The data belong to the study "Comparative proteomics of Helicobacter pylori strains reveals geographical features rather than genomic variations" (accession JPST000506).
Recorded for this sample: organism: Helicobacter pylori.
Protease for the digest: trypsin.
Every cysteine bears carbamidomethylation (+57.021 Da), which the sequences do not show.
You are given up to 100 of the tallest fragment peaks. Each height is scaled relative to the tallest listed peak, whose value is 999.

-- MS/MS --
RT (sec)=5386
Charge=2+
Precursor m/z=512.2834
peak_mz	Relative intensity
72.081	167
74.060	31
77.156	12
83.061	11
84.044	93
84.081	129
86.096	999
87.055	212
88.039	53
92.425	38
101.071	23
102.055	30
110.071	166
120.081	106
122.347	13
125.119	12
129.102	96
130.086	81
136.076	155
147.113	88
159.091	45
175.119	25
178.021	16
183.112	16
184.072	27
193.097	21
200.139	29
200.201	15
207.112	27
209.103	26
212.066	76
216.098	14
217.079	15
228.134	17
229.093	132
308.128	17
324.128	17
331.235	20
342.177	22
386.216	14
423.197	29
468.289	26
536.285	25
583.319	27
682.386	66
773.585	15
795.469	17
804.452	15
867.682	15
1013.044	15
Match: NNIVDHAIK
P(correct): 0.99
Modified residues: none
Molecular formula: C44H74N14O14
Error: +1.3 ppm
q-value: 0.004
Protein: Bacterial non-heme ferritin (ftnA, P52093)
Taxon: Helicobacter pylori
What each peak is:
ion	m/z
y1	147.113
y3	331.235
y4	468.289
y5	583.319
y6	682.386
y7	795.469
b2	229.093
b3	342.177
y1-H2O	129.102
y1-NH3	130.086
b2-NH3	212.066
a1	87.055
internal NI-CO	200.139
internal HA	209.103
internal NI	228.134
internal DHA	324.128
internal VDHA	423.197
imm V	72.081
imm K-NH3	84.081
imm L/I	86.096
imm D	88.039
imm H	110.071